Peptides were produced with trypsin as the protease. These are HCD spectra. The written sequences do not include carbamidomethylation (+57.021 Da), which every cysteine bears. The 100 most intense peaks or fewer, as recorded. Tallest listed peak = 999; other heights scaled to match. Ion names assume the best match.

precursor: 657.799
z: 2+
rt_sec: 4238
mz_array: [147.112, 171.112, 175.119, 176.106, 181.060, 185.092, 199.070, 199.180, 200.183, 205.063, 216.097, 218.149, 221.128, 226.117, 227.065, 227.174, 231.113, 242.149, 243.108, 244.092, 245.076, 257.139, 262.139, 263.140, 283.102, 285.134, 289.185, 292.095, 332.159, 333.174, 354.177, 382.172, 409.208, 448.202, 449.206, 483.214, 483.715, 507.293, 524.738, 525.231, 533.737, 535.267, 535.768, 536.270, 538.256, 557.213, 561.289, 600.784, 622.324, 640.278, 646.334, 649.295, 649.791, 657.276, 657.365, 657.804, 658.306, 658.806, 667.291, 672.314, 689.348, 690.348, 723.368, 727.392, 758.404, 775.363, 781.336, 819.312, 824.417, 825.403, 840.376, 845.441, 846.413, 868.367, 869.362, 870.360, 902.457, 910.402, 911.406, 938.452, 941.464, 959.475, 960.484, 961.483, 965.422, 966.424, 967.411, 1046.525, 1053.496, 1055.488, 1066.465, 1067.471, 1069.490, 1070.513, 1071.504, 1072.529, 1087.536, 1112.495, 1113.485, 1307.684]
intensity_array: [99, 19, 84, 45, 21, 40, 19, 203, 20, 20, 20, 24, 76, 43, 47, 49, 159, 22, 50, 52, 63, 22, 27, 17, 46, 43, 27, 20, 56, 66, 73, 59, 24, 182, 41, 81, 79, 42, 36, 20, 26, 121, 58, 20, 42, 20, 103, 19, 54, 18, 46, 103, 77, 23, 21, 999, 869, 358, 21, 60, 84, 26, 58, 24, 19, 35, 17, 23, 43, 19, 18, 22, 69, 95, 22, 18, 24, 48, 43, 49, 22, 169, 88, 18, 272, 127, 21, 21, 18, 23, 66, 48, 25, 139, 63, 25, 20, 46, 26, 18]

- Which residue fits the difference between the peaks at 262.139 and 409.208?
  Difference 147.069, in line with phenylalanine (F) (residue mass 147.068).

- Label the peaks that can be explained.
  y1	147.112
a2	221.128
b2-H2O	231.113
y2	262.139
b3-H2O	332.159
y3	409.208
y8++	483.214
y8++ isotope	483.715
y9-H2O++	524.738
y9++	533.737
y4	538.256
y5	667.291
y6	781.336
y7	868.367
y8	965.422
y8 isotope	966.424
y9	1066.465
y9 isotope	1067.471

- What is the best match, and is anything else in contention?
  FTTPSNEEFDK - 0.99
Apparently also in the isolation window: LIQGGGVQIDGEK/2 at m/z 657.36, with b2 227.174, y3 333.174, y4 448.202, y5 561.289, y6 689.348, y9 902.457, y10 959.475, y11 1087.536